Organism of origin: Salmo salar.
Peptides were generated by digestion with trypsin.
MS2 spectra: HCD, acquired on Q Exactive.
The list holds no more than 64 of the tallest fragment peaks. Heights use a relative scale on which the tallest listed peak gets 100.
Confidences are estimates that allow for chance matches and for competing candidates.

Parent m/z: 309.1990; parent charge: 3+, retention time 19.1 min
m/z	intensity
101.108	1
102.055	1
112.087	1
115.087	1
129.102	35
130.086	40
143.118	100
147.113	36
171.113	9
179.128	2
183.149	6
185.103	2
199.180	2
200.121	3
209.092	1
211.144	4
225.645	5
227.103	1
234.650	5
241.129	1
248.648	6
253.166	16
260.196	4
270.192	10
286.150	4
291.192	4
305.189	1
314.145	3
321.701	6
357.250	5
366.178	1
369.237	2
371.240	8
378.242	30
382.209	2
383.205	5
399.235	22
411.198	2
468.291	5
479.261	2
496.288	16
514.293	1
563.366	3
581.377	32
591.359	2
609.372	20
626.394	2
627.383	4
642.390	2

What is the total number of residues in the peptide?
It contains 8 residues.

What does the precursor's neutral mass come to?
It comes to 924.575 Da, via (m/z − 1.00728) × 3.

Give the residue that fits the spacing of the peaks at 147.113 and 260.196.
The interval measures 113.083 and matches leucine or isoleucine (L/I), residue mass 113.084.

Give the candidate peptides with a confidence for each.
GLIREPLK
Probability correct: 99%

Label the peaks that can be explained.
101.108 imm K; 102.055 imm E; 112.087 imm R-NH3; 129.102 y1-H2O; 130.086 y1-NH3; 143.118 a2; 147.113 y1; 171.113 b2; 179.128 y3 2+; 183.149 internal PL-CO; 209.092 internal EP-H2O; 211.144 internal PL; 227.103 internal EP; 260.196 y2; 270.192 internal IR; 286.150 internal RE; 321.701 y5 2+; 357.250 y3; 369.237 y6-H2O 2+; 378.242 y6 2+; 383.205 internal REP; 399.235 internal IRE; 496.288 internal IREP; 642.390 y5

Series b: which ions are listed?
b2.

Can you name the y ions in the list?
y1, y2, y3, y5 and y6.